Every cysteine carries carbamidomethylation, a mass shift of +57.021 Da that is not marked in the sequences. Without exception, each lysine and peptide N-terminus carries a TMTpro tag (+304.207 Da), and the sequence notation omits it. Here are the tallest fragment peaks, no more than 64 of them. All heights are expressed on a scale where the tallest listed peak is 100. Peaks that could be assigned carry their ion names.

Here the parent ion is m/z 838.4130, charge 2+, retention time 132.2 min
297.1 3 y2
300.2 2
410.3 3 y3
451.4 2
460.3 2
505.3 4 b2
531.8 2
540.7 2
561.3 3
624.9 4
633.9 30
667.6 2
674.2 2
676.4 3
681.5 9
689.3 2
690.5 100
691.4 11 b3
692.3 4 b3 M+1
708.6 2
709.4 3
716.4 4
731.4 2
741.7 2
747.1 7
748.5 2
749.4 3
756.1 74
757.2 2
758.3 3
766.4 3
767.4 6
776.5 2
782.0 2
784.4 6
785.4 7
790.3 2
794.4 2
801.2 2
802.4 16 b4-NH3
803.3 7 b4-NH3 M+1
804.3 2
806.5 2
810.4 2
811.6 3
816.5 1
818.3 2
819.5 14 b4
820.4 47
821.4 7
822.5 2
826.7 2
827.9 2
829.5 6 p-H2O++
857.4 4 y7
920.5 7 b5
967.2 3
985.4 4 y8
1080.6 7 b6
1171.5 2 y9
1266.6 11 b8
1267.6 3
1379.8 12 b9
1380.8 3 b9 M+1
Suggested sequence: SLWQTCGELMF, 0.99
Mods: only the fixed ones; Calculated mass: 1674.8070 Da; Matched intensity: 24%; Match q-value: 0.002; Order not shown by the fragments: S1-L2, G7-E8, M10-F11

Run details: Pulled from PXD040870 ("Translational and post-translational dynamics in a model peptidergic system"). Biological source: Rattus norvegicus. Digestion was done with trypsin. The fragmentation method was CID, and the measurements were made on Orbitrap Fusion Lumos. MS2 resolution: low (0.5 m/z tolerance).